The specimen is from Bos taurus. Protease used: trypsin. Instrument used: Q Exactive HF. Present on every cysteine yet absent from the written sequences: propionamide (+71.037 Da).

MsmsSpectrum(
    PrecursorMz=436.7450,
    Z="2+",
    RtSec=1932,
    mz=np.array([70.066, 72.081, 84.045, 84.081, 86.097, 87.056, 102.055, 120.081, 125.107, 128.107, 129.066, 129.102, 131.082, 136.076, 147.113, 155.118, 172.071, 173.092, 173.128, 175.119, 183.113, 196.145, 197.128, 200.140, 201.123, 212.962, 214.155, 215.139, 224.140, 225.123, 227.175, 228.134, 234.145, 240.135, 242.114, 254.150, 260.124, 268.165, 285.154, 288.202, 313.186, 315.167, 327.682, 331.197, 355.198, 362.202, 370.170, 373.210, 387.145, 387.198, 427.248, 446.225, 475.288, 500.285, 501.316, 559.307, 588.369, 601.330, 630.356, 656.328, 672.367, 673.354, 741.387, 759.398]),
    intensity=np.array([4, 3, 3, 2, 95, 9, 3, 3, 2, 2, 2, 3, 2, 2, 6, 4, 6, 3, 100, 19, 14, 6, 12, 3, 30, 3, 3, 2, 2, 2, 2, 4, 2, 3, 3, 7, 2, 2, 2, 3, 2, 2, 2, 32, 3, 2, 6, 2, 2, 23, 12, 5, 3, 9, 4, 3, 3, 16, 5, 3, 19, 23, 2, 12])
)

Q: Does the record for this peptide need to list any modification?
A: None to report.

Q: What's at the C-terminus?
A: Arginine, i.e. R.

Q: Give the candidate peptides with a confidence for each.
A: LSATLPDR
Estimated probability: 99%

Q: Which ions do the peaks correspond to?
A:
70.066 → immonium P
86.097 → immonium L/I
173.092 → internal AT
173.128 → a2
175.119 → y1
183.113 → b2-H2O
197.128 → internal TL-H2O
201.123 → b2
215.139 → internal TL
242.114 → internal SAT-H2O
254.150 → b3-H2O
260.124 → internal SAT
327.682 → y6-H2O++
355.198 → b4-H2O
370.170 → y3-NH3
373.210 → b4
387.198 → y3
500.285 → y4
601.330 → y5
672.367 → y6
741.387 → y7-H2O
759.398 → y7
Probable second peptide in the scan: SLNLDPSK (2+), giving y1 147.113, y2 234.145, b3 315.167, y3 331.197, y4 446.225, y5 559.307, y6 673.354